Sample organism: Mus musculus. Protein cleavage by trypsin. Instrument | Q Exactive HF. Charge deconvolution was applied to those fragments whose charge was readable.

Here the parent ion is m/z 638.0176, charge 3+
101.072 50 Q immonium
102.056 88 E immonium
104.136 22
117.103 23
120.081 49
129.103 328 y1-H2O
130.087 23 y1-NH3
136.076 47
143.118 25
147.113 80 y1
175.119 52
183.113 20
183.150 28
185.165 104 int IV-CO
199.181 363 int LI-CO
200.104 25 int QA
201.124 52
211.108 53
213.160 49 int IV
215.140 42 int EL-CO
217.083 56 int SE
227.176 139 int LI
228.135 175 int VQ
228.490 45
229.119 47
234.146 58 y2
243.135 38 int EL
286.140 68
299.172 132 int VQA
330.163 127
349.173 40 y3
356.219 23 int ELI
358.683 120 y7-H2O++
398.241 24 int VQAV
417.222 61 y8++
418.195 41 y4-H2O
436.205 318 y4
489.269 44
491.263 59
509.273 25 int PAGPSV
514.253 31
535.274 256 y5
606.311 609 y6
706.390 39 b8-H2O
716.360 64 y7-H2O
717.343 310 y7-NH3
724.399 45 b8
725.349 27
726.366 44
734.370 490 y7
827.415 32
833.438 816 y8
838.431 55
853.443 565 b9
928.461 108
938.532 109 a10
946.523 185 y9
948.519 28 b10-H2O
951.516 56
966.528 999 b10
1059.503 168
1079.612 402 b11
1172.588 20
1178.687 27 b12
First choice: KPAGPSVSELIVQAVSS[+27.9949]SK
Estimated probability: 0.80
Neutral mass: 1911.031 Da